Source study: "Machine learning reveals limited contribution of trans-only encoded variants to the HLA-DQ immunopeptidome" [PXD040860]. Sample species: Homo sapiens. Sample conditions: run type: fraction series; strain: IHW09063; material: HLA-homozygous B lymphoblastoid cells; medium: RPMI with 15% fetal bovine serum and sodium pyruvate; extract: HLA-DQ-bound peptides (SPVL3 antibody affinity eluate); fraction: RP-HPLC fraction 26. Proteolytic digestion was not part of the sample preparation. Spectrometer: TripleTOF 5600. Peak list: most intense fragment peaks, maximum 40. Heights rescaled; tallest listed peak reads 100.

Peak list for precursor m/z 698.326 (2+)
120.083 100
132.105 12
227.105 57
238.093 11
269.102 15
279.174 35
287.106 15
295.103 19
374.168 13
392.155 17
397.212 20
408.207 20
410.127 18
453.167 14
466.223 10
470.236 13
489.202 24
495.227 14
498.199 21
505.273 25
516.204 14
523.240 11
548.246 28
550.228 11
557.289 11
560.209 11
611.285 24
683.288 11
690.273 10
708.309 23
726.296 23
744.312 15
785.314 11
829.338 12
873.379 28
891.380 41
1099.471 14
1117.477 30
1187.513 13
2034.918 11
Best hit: ADGNGTIDFPEFL
Est. probability: 90%
Molecular formula: C63H90N14O22
Share of listed intensity explained: 49%
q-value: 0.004
Species: Homo sapiens
Order not fixed by the main ion series: A1-T6, I7-D8, F12-L13
Fragment annotation:
* 120.08 = F immonium
* 279.17 = y2
* 374.17 = internal FPE
* 408.21 = y3
* 498.20 = b6-H2O
* 505.27 = y4
* 516.20 = b6
* 611.29 = b7-H2O
* 726.30 = b8-H2O
* 744.31 = b8
* 873.38 = b9-H2O
* 891.38 = b9
* 1099.47 = b11-H2O
* 1117.48 = b11